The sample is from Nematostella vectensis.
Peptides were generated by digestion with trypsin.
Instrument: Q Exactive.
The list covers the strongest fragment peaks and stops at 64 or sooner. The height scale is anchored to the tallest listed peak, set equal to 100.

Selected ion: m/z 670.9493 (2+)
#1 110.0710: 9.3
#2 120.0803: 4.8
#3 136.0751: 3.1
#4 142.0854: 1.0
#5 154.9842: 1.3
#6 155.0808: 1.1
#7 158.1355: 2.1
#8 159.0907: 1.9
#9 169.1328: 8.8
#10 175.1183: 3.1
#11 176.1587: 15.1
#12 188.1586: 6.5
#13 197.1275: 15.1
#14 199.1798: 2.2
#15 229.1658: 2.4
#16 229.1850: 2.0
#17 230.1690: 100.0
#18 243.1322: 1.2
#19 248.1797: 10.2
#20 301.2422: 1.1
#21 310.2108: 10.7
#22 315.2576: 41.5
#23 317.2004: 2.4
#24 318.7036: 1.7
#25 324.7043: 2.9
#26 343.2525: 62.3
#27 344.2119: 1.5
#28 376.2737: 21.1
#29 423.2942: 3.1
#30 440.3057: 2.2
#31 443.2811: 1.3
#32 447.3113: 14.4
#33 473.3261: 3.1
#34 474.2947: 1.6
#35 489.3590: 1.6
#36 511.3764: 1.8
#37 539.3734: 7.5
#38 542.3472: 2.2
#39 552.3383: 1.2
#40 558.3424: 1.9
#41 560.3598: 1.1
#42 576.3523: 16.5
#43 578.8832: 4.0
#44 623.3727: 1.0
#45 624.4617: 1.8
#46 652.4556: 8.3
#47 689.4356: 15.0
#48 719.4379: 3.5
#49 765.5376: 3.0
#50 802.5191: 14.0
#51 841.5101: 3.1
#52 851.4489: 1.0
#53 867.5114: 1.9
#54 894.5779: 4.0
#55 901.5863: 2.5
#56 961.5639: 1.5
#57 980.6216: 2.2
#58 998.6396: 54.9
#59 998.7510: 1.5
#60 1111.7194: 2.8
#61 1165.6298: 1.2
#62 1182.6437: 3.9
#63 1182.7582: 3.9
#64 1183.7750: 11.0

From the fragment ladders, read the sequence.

For precursor m/z 670.9493 and charge 2+: neutral mass 1339.884 Da.

y series (read from the C-terminus; start 19.018, water plus a proton):
y1 376.2737: +357.2559 = K(+229.16)
y2 447.3113: +71.0376 = A
y3 576.3523: +129.0410 = E
y4 689.4356: +113.0833 = L/I
y5 802.5191: +113.0835 = L/I
y6 901.5863: +99.0672 = V
y7 998.6396: +97.0533 = P
Whole peptide (MH+) minus the last y ion: 342.25 = L/I with the terminal +229.16

The b ladder begins at 1.007 (a proton) and is read from the N-terminus:
b1 343.2525: +342.2452 = L/I with the terminal +229.16
b2 440.3057: +97.0532 = P
b3 539.3734: +99.0677 = V
b4 652.4556: +113.0822 = L/I
b5 765.5376: +113.0820 = L/I
b6 894.5779: +129.0403 = E
Last b ion to MH+ minus water: 428.30 = possibly A + K(+229.16)

[+229.1629]-LPVIIEAK[+229.1629] is the matched peptide, and its calculated mass is 1339.884 Da. The ladders do not distinguish L from I.

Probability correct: 99%
Ion assignments: 169.1328 = internal PV-CO | 197.1275 = internal PV | 230.1690 = whole tag | 243.1322 = internal IE | 310.2108 = internal PVI | 315.2576 = a1 | 343.2525 = b1 | 376.2737 = y1 | 423.2942 = internal PVII | 440.3057 = b2 | 447.3113 = y2 | 511.3764 = a3 | 539.3734 = b3 | 552.3383 = internal PVIIE | 558.3424 = y3-H2O | 576.3523 = y3 | 623.3727 = internal PVIIEA | 624.4617 = a4 | 652.4556 = b4 | 689.4356 = y4 | 765.5376 = b5 | 802.5191 = y5 | 894.5779 = b6 | 901.5863 = y6 | 980.6216 = y7-H2O | 998.6396 = y7